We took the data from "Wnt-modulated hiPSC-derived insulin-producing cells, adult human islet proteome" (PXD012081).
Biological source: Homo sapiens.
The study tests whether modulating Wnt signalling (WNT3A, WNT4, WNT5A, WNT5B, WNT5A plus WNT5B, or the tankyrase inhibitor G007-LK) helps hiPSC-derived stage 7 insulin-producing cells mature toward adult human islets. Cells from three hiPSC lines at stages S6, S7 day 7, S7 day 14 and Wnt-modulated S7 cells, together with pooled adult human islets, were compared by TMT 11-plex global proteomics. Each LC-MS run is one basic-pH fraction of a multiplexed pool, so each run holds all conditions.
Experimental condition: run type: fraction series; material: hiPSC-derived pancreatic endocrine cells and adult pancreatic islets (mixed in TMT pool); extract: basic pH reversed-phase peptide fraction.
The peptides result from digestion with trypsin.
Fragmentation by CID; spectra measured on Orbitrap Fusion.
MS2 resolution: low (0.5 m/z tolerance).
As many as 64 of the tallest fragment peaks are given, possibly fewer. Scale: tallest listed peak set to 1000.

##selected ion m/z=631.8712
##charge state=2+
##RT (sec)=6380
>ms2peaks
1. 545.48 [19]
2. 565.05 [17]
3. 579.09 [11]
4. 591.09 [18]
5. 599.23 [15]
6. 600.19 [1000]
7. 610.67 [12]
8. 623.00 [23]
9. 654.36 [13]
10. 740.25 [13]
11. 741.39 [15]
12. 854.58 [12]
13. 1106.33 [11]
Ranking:
1. (+229.16)-SVEM(+15.99)LILGR [60%]
2. other [40%]
Fragment matches:
623.00,prec-H2O²⁺